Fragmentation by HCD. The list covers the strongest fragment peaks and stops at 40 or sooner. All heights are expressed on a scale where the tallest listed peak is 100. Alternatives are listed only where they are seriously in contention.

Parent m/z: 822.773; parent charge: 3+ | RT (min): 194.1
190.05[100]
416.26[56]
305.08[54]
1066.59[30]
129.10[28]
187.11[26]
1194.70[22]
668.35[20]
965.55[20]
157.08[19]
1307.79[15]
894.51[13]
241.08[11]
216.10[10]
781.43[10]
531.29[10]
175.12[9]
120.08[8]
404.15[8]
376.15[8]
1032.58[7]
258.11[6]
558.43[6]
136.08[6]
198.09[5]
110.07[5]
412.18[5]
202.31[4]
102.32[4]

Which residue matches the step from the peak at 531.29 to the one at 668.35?
Delta = 137.06; match: histidine (H) (residue mass 137.06).

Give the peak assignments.
175.12: y1+, 416.26: y4+, 531.29: y5+, 668.35: y6+, 781.43: y7+, 894.51: y8+, 965.55: y9+, 1066.59: y10+, 1194.70: y11+, 1307.79: y12+, 190.05: b1+, 305.08: b2+, 404.15: b3+, 241.08: b2-CH4SO+, 376.15: a3+, 198.09: int NT-H2O, 216.10: int NT, 258.11: int QE, 110.07: imm(H)

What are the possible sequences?
* [Acetyl]-M[Oxidation]DVNTALQEVLKTALIHDGLAR | 99%

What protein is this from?
Small ribosomal subunit protein eS12 (RPS12, P25398), residues 12 to 33.